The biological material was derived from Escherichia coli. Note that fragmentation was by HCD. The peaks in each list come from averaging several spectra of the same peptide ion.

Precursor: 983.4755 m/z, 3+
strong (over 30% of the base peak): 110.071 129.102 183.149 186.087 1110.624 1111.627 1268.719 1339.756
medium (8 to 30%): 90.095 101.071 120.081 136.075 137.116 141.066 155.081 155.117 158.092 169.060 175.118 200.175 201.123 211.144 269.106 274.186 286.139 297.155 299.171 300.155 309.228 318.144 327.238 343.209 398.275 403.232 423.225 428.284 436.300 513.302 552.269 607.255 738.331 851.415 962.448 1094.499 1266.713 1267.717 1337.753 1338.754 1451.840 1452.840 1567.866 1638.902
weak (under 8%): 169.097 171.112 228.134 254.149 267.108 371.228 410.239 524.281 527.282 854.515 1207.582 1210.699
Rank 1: ANLPGYLGNC(+57.02)HSSGTVILDQLGEEHMK(+8.01)
Probability: 90%
Formula: C119[13C]6H198N34[15N]2O42S2 | Intensity explained: 30% | Bonds covered: 8 of 26 | Protein: Phosphopentomutase (deoB, P0A6K6)
Matched peaks:
immonium Q 101.071
immonium H 110.071
immonium Y 136.075
y1-H2O 137.116
a2 158.092
b2-NH3 169.060
b2 186.087
b3 299.171
int LGE 300.155
int PGY 318.144
int GTVI 371.228
y3 423.225
y4 552.269
y6 738.331
y7 851.415
y8-NH3 962.448
y9 1094.499
y10 1207.582